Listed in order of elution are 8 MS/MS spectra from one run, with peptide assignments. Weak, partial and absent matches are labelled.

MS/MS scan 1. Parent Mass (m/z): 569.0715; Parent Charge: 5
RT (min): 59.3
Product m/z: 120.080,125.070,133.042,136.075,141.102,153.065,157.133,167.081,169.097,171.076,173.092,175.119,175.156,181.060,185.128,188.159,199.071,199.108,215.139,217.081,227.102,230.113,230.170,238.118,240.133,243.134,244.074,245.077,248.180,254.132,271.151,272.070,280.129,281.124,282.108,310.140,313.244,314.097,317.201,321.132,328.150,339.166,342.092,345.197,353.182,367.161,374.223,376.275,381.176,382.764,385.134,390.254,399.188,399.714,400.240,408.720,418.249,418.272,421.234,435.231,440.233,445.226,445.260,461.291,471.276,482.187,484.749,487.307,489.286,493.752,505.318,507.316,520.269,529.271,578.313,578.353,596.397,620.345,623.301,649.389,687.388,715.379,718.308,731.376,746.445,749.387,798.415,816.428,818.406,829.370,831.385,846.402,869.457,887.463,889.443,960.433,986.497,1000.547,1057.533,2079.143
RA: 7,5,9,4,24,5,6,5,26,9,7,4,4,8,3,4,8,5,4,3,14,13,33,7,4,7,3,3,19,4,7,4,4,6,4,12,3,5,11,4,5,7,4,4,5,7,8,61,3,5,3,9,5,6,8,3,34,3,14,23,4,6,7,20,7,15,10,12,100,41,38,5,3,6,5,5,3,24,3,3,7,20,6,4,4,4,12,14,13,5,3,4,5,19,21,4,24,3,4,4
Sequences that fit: {"[+229.1629]-STAPETAIEC[+57.0215]TQAPAPAS[+79.9663]EDEK[+229.1629]": "firm"}
Monoisotopic mass: 2840.3193 Da; Neutral mass: 2840.321 Da
Peak identities:
  133.042 Imm-C(cam)
  141.102 AP-28 internal
  157.133 AI-28 internal
  169.097 AP internal
  173.092 TA internal
  185.128 AI internal
  199.108 PE-28 internal
  215.139 IE-28 internal
  217.081 ED-28 internal
  227.102 PE internal
  230.113 TQ internal
  230.170 whole tag
  240.133 APA internal
  243.134 IE internal
  245.077 ED internal
  310.140 PET-18 internal
  317.201 b1
  328.150 PET internal
  376.275 y1
  390.254 a2
  399.188 TAPE internal
  400.240 b2-18
  418.249 b2
  445.226 y6-98^2+
  461.291 a3
  471.276 b3-18
  487.307 y2-18
  489.286 b3
  493.752 y7-98^2+
  505.318 y2
  529.271 y8-98^2+
  620.345 y3
  687.388 a5
  715.379 b5
  731.376 y4-18
  749.387 y4
  798.415 b6-18
  816.428 b6
  818.406 y5-98
  869.457 b7-18
  887.463 b7
  889.443 y6-98
  986.497 y7-98
  1000.547 b8
  1057.533 y8-98

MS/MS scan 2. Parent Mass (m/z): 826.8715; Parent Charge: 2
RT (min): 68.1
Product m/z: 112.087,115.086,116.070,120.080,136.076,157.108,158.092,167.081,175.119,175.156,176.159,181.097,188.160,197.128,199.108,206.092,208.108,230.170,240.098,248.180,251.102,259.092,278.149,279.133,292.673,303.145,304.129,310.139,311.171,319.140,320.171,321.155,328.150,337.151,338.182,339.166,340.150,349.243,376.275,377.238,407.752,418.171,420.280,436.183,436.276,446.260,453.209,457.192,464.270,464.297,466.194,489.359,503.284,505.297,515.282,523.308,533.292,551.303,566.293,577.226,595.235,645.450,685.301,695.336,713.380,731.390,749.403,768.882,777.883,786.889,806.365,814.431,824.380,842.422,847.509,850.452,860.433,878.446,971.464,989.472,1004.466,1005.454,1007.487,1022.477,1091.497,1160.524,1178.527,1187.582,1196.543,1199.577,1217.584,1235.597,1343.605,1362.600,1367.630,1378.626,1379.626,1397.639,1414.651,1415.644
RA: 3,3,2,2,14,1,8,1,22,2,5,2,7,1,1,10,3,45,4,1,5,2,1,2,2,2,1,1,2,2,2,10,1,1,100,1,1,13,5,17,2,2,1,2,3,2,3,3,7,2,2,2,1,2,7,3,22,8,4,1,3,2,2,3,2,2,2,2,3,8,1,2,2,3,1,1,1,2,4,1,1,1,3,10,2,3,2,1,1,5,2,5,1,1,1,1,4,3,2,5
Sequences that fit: {"[+229.1629]-FSS[+79.9663]PTEELDYR": "good"}
Monoisotopic mass: 1651.7334 Da; Neutral mass: 1651.728 Da
Peak identities:
  112.087 Imm-R-17
  120.080 Imm-F
  136.076 Imm-Y
  157.108 y1-18
  158.092 y1-17
  175.119 y1
  181.097 PT-18 internal
  199.108 PT internal
  230.170 whole tag
  259.092 EE internal
  310.139 PTE-18 internal
  320.171 y2-18
  321.155 y2-17
  328.150 PTE internal
  338.182 y2
  339.166 y5-18^2+
  349.243 a1
  377.238 b1
  436.183 y3-17
  436.276 a2
  446.260 b2-18
  453.209 y3
  457.192 PTEE internal
  464.270 b2
  533.292 b3-98
  566.293 y4
  685.301 PTEELD internal
  695.336 y5
  731.390 b5-98
  777.883 parent-98^2+
  806.365 y6-18
  824.380 y6
  860.433 b6-98
  989.472 b7-98
  1004.466 y8-18
  1005.454 y8-17
  1022.477 y8
  1091.497 y9-98
  1178.527 y10-98
  1217.584 b9-98

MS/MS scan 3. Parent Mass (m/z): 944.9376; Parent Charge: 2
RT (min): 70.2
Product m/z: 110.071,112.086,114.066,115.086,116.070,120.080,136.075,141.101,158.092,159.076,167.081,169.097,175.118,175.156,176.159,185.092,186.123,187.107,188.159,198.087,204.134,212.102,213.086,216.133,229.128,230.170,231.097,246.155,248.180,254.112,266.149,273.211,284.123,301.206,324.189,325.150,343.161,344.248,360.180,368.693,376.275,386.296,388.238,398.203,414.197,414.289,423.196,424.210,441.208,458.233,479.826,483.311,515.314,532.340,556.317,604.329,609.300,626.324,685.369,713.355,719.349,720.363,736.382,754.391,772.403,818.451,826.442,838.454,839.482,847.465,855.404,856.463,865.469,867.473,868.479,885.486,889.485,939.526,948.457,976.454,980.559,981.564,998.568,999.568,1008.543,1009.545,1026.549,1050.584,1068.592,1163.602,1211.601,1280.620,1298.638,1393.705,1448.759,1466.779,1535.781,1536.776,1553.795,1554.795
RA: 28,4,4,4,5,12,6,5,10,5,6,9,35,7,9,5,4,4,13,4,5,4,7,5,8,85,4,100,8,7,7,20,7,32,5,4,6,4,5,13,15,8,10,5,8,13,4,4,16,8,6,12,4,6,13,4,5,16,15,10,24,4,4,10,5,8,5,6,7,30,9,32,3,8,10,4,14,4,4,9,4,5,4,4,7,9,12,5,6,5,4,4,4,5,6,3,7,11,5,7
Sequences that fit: {"[+229.1629]-ALS[+79.9663]SDS[+79.9663]ILSPAPDAR": "speculative", "[+229.1629]-ALS[+79.9663]SDSILS[+79.9663]PAPDAR": "speculative", "[+229.1629]-ALSS[+79.9663]DS[+79.9663]ILSPAPDAR": "speculative", "[+229.1629]-ALSS[+79.9663]DSILS[+79.9663]PAPDAR": "speculative"}
Positional isomers that this scan does not fully resolve.
Neutral mass: 1887.861 Da
Peak identities (top candidate):
  112.086 Imm-R-17
  158.092 y1-17
  175.118 y1
  229.128 y2-17
  230.170 whole tag
  246.155 y2
  266.149 PAP internal
  273.211 a1
  284.123 APD internal
  301.206 b1
  386.296 a2
  414.289 b2
  441.208 y4-17
  458.233 y4
  483.311 b3-98
  609.300 y6-17
  626.324 y6
  685.369 b5-98
  713.355 y7
  826.442 y8
  939.526 y9
  1008.543 y10-98
  1009.545 y10-98 13C

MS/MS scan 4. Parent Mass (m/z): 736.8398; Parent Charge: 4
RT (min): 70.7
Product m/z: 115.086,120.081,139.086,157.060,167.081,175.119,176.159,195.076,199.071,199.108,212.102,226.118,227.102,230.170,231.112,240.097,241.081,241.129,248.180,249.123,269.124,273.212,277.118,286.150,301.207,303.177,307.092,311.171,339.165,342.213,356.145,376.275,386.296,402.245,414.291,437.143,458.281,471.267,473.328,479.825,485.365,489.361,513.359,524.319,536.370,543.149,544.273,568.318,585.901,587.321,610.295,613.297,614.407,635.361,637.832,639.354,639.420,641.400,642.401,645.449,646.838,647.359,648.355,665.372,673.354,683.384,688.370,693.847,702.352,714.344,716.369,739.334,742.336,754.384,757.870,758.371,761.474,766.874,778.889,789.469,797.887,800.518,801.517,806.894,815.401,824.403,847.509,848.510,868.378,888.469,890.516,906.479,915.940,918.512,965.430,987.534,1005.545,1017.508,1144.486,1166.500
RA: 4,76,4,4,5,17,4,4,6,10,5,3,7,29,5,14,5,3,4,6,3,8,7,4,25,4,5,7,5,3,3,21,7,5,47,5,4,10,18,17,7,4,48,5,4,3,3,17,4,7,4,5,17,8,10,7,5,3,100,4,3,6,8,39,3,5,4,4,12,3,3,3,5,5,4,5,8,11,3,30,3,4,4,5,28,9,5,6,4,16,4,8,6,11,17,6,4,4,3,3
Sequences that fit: {"[+229.1629]-ALVEFES[+79.9663]NPEETREPGSPPS[+79.9663]VQR": "fair", "[+229.1629]-ALVEFESNPEETREPGS[+79.9663]PPS[+79.9663]VQR": "speculative", "[+229.1629]-ALVEFESNPEET[+79.9663]REPGSPPS[+79.9663]VQR": "speculative"}
Positional isomers that this scan does not fully resolve.
Neutral mass: 2943.330 Da
Peak identities (top candidate):
  120.081 Imm-F
  175.119 y1
  199.108 PE-28 internal
  212.102 NP internal
  227.102 PE internal
  230.170 whole tag
  249.123 EF-28 internal
  273.212 a1
  277.118 EF internal
  286.150 y2-17
  301.207 b1
  303.177 y2
  339.165 PGSP internal
  356.145 PEE internal
  386.296 a2
  402.245 y3
  414.291 b2
  471.267 y4-98
  485.365 a3
  513.359 b3
  568.318 y5-98
  613.297 PEETR internal
  614.407 a4
  642.401 b4
  646.838 y12-98^2+
  665.372 y6-98
  742.336 PEETRE internal
  761.474 a5
  789.469 b5
  824.403 y15-98^2+
  890.516 a6
  906.479 y9-98
  918.512 b6
  987.534 b7-98

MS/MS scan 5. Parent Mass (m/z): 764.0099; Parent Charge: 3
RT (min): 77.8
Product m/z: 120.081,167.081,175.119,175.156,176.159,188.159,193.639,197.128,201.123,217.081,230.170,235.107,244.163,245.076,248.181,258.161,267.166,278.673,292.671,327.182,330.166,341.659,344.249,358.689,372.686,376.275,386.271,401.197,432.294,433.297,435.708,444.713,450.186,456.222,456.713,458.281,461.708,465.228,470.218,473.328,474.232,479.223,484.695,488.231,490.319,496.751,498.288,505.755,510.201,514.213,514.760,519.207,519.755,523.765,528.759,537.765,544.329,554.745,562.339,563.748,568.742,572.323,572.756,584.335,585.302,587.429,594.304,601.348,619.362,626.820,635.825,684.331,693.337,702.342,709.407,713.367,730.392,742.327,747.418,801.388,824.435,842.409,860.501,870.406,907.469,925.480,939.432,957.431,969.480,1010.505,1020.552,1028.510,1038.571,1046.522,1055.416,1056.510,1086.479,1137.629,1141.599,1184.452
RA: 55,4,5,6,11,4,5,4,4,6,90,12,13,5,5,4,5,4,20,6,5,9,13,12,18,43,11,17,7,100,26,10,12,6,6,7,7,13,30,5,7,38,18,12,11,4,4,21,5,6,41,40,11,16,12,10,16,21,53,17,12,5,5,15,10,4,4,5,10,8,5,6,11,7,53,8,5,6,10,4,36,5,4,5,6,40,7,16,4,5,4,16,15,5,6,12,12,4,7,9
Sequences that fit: {"[+229.1629]-RES[+79.9663]C[+57.0215]GS[+79.9663]SVLTDFEGK[+229.1629]": "fair", "[+229.1629]-RES[+79.9663]C[+57.0215]GSS[+79.9663]VLTDFEGK[+229.1629]": "speculative", "[+229.1629]-RES[+79.9663]C[+57.0215]GSSVLT[+79.9663]DFEGK[+229.1629]": "speculative"}
Positional isomers that this scan does not fully resolve.
Neutral mass: 2289.008 Da
Peak identities (top candidate):
  120.081 Imm-F
  193.639 b1^2+
  217.081 TD internal
  230.170 whole tag
  258.161 b2^2+
  292.671 b3-98^2+
  330.166 LTD internal
  341.659 b3^2+
  372.686 b4-98^2+
  376.275 y1
  386.271 b1
  401.197 b5-98^2+
  433.297 y2
  450.186 b5^2+
  484.695 b6-98^2+
  498.288 b2-17
  544.329 y3-18
  562.339 y3
  584.335 b3-98
  709.407 y4
  742.327 b11-98^2+
  801.388 b5-98
  824.435 y5
  907.469 y6-18
  925.480 y6
  1020.552 y7-18
  1038.571 y7
  1055.416 b7-98
  1137.629 y8

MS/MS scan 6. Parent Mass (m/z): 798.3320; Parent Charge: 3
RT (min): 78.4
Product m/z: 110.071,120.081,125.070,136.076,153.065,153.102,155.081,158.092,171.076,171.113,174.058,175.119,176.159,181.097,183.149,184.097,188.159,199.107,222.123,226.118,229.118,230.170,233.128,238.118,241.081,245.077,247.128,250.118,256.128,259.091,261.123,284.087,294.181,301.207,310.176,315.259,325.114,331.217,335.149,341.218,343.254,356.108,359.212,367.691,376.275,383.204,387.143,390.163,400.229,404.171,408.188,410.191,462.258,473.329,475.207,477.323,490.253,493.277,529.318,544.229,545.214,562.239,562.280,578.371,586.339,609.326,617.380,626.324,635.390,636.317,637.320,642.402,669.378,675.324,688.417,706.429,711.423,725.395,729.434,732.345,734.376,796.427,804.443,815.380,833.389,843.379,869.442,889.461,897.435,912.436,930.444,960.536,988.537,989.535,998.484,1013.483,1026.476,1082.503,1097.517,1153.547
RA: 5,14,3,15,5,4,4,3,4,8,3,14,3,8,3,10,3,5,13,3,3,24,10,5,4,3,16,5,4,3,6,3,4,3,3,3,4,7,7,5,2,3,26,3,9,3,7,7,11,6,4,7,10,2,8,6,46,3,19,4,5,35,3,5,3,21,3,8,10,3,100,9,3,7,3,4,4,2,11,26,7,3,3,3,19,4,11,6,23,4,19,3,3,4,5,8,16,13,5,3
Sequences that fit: {"[+229.1629]-EMFPYEAST[+79.9663]PTGISAS[+79.9663]C[+57.0215]R": "fair", "[+229.1629]-EMFPYEAS[+79.9663]TPTGISAS[+79.9663]C[+57.0215]R": "speculative"}
Positional isomers that this scan does not fully resolve.
Neutral mass: 2391.974 Da
Peak identities (top candidate):
  120.081 Imm-F
  136.076 Imm-Y
  158.092 y1-17
  171.113 GI internal
  175.119 y1
  181.097 PT-18 internal
  199.107 PT internal
  230.170 whole tag
  233.128 PY-28 internal
  238.118 PTG-18 internal
  256.128 PTG internal
  261.123 PY internal
  331.217 a1
  335.149 y2
  359.212 b1
  390.163 PYE internal
  404.171 y3-98
  462.258 a2
  475.207 y4-98
  490.253 b2
  562.239 y5-98
  609.326 a3
  637.320 b3
  675.324 y6-98
  732.345 y7-98
  734.376 b4
  833.389 y8-98
  869.442 a5
  897.435 b5
  930.444 y9-98
  998.484 a6
  1026.476 b6
  1097.517 b7

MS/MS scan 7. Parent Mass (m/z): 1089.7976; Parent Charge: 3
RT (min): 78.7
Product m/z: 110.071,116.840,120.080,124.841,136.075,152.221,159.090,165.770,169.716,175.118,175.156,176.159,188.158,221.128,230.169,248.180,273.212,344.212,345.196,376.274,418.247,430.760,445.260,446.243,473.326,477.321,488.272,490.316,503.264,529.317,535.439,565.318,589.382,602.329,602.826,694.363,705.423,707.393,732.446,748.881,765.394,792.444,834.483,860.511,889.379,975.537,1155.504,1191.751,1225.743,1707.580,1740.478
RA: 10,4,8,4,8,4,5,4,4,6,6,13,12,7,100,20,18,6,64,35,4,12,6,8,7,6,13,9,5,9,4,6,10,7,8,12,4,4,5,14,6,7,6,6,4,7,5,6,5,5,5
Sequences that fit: {"[+229.1629]-NTFT[+79.9663]AWSDEESDY[+79.9663]EIDDRDVNK[+229.1629]": "speculative", "[+229.1629]-NTFT[+79.9663]AWSDEES[+79.9663]DYEIDDRDVNK[+229.1629]": "speculative", "[+229.1629]-NTFT[+79.9663]AWS[+79.9663]DEESDYEIDDRDVNK[+229.1629]": "speculative"}
Positional isomers that this scan does not fully resolve.
Neutral mass: 3266.371 Da
Peak identities (top candidate):
  120.080 Imm-F
  136.075 Imm-Y
  159.090 Imm-W
  230.169 whole tag
  344.212 b1
  376.274 y1
  430.760 y5^2+
  445.260 b2
  488.272 y6^2+
  490.316 y2
  589.382 y3
  602.329 y8^2+
  602.826 y8^2+ 13C
  860.511 y5
  975.537 y6

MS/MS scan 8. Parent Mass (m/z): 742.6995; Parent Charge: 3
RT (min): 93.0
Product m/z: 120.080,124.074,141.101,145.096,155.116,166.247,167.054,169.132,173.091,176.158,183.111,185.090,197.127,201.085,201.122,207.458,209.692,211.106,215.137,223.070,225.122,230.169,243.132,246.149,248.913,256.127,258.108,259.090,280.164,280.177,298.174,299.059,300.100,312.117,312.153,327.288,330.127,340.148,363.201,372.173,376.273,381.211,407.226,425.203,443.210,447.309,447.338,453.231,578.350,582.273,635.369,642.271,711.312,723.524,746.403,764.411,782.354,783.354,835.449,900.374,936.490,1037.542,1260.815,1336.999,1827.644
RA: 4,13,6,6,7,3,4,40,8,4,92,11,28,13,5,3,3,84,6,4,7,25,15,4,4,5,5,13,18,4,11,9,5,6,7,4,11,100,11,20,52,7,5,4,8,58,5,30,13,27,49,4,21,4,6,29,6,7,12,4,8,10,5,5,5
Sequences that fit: {"[+42.0106]-S[+79.9663]VELEEALPVTTAEGMAK[+229.1629]": "firm"}
Monoisotopic mass: 2225.0741 Da; Neutral mass: 2225.077 Da
Peak identities:
  145.096 TA-28 internal
  169.132 PV-28 internal
  173.091 TA internal
  183.111 VT-18 internal
  197.127 PV internal
  201.085 EA internal
  201.122 VT internal
  211.106 b2-98
  215.137 EL-28 internal
  225.122 EL-18 internal
  230.169 whole tag
  243.132 EL internal
  258.108 AEG internal
  259.090 EE internal
  280.164 PVT-18 internal
  298.174 PVT internal
  312.117 EEA-18 internal
  330.127 EEA internal
  340.148 b3-98
  372.173 ELE internal
  376.273 y1
  443.210 LEEA internal
  447.309 y2
  453.231 b4-98
  578.350 y3
  582.273 b5-98
  635.369 y4
  711.312 b6-98
  746.403 y5-18
  764.411 y5
  782.354 b7-98
  835.449 y6
  936.490 y7
  1037.542 y8

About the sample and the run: The biological source of the sample is Homo sapiens. The sample: strain: KKU-213; material: biliary tract cancer cells; extract: IMAC phosphopeptide enrichment. The proteins had been digested by trypsin. Note that the instrument was Q Exactive.